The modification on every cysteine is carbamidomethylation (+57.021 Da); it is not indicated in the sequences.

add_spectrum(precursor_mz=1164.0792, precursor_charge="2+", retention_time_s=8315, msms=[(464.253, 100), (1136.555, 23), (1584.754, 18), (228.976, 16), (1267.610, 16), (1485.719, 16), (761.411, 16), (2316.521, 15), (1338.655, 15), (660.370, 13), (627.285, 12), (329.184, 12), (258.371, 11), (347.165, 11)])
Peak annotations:
* 464.253 = y4
* 660.370 = y6
* 761.411 = y7
* 1136.555 = y10
* 1267.610 = y11
* 1338.655 = y12
* 1485.719 = y13
* 1584.754 = y14
* 627.285 = b5-NH3
* 329.184 = TQV internal
Candidates: {"WIDTQVVFAMPYDTPVPGYK": 0.90}
Formula: C111H159N23O30S | Monoisotopic mass: 2326.1344 Da | Precursor error: +4.1 ppm

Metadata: In terms of species, the sample is from Caenorhabditis elegans. The study asks how C. elegans encodes a learned salt concentration, and seeks neuronal targets of the kinase PKC-1. Neuron-specific proteins were biotinylated by pan-neuronal TurboID and enriched with streptavidin. Total and phosphopeptide profiles were then compared between pkc-1 loss-of-function mutants and worms expressing gain-of-function pkc-1 pan-neuronally, in triplicate. Conditions of this sample: material: whole animals, neuronal proteins labelled by TurboID; genotype: pan-neuronal pkc-1(A160E) gain of function; pan-neuronal TurboID; time: young adult; extract: streptavidin-enriched proteins, total peptides. For digestion, trypsin was used. The peptide ions were fragmented by HCD; the mass spectrometer was Q Exactive HF.